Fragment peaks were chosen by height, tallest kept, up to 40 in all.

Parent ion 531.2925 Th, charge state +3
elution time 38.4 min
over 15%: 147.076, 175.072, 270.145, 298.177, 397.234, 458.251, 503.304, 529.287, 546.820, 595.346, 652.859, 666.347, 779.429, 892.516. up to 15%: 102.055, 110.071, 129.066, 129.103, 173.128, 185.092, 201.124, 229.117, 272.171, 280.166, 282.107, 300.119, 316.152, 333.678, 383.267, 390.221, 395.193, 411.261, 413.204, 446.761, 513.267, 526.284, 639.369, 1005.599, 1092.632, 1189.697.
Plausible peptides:
1) SSIDPSLILHAWPR	0.99
Modified residues: none
Formula: C73H114N20O20
Error: +2.4 ppm
Matched intensity: 86%
Bonds covered: 11 of 13
Protein: Putative substrate-binding protein of aliphatic sulfonate ABC transporter (Amuc_1297, B2URN6)
Location: 299-312
Organism: Akkermansia muciniphila
Peaks accounted for:
mz,ion
595.35,y10 2+
779.43,y6
666.35,y5
892.52,y7
652.86,y11 2+
147.08,a2
529.29,y4
175.07,b2
546.82,y9 2+
503.30,y8 2+
298.18,internal PSL
458.25,y3
270.15,b3-H2O
173.13,internal SI-CO
272.17,y2
411.26,internal PSLI
1092.63,y9
201.12,internal SI
1005.60,y8
229.12,internal ID
185.09,internal PS
282.11,internal DPS-H2O
280.17,internal PSL-H2O
333.68,y5 2+
110.07,immonium H
413.20,internal SIDP
300.12,internal DPS
446.76,y7 2+
316.15,internal SID
390.22,y6 2+

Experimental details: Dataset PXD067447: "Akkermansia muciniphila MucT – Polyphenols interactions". The sample was sourced from Akkermansia muciniphila ATCC BAA-835. The sample: strain: MucT (ATCC BAA-835); material: cells; medium: basal medium; treatment: vehicle control; time: 12 h. The protein sample was treated with trypsin for digestion. Acquisition: HCD on Orbitrap Exploris 480.